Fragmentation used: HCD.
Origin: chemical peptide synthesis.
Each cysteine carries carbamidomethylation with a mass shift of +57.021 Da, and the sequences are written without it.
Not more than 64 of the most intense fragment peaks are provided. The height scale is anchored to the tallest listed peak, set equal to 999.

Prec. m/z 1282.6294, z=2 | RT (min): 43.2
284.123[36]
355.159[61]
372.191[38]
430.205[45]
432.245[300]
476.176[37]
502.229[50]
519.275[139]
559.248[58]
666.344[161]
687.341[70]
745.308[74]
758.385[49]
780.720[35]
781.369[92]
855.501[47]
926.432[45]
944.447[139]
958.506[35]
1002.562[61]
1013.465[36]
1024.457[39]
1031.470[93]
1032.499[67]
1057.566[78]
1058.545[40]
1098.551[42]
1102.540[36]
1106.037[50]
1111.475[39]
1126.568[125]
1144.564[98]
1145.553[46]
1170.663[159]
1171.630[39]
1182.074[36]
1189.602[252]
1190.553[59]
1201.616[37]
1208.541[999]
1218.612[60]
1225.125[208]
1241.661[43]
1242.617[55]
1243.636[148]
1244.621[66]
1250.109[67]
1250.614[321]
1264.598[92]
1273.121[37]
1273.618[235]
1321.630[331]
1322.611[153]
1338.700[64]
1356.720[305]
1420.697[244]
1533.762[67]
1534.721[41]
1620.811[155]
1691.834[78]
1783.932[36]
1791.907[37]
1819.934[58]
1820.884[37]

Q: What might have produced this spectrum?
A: DAPAFNEKASIVLPSQDDFSPTSK, 0.99

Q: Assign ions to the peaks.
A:
  284.12 b3
  355.16 b4
  430.21 internal-PAFN
  432.25 y4
  502.23 b5
  519.28 y5
  559.25 internal-PAFNE
  666.34 y6
  687.34 internal-PAFNEK
  745.31 b7
  758.39 y14-H2O(2+)
  781.37 y7
  926.43 b9-H2O
  944.45 b9
  1013.47 b10-H2O
  1024.46 y9
  1031.47 b10
  1111.48 y10
  1126.57 b11-H2O
  1144.56 b11
  1189.60 y22(2+)
  1190.55 y11-H2O
  1208.54 y11
  1225.13 y23(2+)
  1243.64 b12
  1273.62 precursor-H2O(2+)
  1321.63 y12
  1338.70 b13-H2O
  1356.72 b13
  1420.70 y13
  1533.76 y14
  1620.81 y15
  1691.83 y16
  1819.93 y17

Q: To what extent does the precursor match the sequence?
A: Calculated m/z: 1282.6294; error: 0.0 ppm.

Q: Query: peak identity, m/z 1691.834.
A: What appears at m/z 1691.834 is y16, namely the last 16 residues (ASIVLPSQDDFSPTSK), charge 1+.